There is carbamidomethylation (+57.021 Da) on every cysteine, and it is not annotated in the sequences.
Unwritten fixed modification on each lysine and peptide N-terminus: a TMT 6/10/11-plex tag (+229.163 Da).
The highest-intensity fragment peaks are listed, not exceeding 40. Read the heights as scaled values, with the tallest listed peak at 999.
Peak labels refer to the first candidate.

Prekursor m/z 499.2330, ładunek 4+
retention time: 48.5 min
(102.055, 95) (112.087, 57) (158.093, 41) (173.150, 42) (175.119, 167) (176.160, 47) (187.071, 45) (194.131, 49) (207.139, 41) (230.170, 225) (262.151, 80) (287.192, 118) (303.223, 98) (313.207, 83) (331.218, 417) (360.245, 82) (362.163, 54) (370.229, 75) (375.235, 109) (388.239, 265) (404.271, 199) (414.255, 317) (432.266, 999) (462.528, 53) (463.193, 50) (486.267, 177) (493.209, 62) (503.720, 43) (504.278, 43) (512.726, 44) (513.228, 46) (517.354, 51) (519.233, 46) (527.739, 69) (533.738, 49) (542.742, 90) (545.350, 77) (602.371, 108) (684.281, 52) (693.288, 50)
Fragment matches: 175.119 y1 +R, 262.151 y2 +S, 375.235 y3 +L, 331.218 b1 +T, 432.266 b2 +T, 545.350 b3 +L, 602.371 b4 +G, 158.093 y1-NH3, 414.255 b2-H2O, 303.223 a1, 404.271 a2, 517.354 a3, 187.071 internal-GE, 102.055 E immonium, 112.087 R-NH3 immonium, 230.170 whole tag
ID: TTLGEDVM(+15.99)LSCELSR with a calcium ion in place of two protons (+37.947 Da) (unlocalised), 90%
Protein: Obscurin (Obscn, A2AAJ9)
Neutral mass: 1992.903 Da

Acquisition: This one is from Mus musculus. Sample details: strain: C57BL/6 background; material: tibialis anterior muscle; health: mixed: healthy and Duchenne muscular dystrophy models; time: 16 weeks of age; multiplexed genotypes: wild type, mdx, mdx52 (3 mice each); fraction: IEF fraction 22. Digest: trypsin. MS/MS on Q Exactive, fragmentation by HCD.